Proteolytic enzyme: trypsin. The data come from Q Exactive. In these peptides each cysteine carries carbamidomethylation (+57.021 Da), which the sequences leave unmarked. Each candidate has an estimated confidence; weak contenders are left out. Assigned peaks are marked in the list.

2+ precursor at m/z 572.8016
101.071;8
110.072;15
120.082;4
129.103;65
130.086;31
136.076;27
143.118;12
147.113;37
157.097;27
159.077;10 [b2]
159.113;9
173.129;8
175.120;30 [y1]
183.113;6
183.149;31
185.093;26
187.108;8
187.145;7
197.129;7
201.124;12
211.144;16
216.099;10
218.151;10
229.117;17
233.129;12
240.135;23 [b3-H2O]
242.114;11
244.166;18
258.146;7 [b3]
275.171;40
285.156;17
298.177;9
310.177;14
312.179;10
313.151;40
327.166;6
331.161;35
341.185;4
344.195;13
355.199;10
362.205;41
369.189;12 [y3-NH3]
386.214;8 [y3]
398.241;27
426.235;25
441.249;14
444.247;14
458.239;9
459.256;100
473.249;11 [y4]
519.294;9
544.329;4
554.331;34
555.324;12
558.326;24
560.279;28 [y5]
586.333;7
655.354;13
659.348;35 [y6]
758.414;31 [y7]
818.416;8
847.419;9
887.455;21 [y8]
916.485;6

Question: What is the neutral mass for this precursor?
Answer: 1143.589 Da, calculated as (m/z − 1.00728) × 2.

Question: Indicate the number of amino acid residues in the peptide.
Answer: Its length is 11 residues.

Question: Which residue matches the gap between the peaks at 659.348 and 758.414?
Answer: Gap of 99.066 observed, consistent with residue mass 99.068 for valine (V).

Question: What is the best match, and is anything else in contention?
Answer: ASVEVVSSPNR
Estimated probability: 99%

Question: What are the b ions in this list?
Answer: b2 and b3.